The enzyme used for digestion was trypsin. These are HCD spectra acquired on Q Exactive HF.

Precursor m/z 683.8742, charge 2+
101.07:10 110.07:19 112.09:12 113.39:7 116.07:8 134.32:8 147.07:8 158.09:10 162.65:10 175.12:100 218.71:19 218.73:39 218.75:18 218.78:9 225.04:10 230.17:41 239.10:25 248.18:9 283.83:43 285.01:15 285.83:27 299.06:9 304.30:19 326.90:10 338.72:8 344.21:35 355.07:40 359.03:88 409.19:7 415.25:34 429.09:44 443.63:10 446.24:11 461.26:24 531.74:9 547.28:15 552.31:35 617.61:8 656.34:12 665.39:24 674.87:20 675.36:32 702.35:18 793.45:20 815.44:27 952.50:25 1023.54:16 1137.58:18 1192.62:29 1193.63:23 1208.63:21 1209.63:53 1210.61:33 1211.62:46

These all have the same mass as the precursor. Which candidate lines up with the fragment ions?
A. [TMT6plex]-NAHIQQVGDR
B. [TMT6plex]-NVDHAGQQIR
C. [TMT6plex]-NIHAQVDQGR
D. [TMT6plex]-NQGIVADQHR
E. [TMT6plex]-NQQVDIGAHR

(A)

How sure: very high
Fragment annotation:
* 175.12 = y1
* 230.17 = intact tag
* 344.21 = b1
* 552.31 = b3
* 415.25 = b2
* 675.36 = prec-NH3++
* 1192.62 = b9
* 815.44 = y7
* 952.50 = y8
* 461.26 = b6++
* 665.39 = b4
* 793.45 = b5
* 674.87 = prec-H2O++
* 110.07 = imm H
* 702.35 = y6
* 1023.54 = y9
* 112.09 = imm R-NH3
* 446.24 = y4
* 101.07 = imm Q
* 158.09 = y1-NH3